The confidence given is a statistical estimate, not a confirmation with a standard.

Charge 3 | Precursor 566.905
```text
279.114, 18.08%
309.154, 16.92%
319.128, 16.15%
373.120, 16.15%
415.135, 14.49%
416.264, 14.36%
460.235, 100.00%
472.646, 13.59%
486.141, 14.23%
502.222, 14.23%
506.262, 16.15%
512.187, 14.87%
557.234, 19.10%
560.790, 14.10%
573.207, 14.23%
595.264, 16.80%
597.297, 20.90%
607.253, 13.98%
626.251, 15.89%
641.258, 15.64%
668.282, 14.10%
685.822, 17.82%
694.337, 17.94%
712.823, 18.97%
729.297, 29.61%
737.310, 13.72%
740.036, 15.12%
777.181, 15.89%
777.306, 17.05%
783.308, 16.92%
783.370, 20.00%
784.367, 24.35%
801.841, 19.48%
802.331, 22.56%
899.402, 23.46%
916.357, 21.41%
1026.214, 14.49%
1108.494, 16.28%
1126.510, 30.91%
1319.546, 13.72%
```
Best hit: PEWC[+57.0215]LDDWHPSEK
Probability: 65%
Neutral mass: 1697.693 Da
Ion assignments:
ion	m/z
y4	460.235
b4	573.207
y5	597.297
b5-H2O	668.282
b6-H2O	783.308
y6	783.370
b7	916.357
y9-H2O	1108.494
y9	1126.510

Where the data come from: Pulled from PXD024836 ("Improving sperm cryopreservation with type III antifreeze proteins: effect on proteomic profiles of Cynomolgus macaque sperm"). Sample details: organism: Macaca fascicularis; material: sperm. Digested with trypsin. The peptides were measured on timsTOF Pro.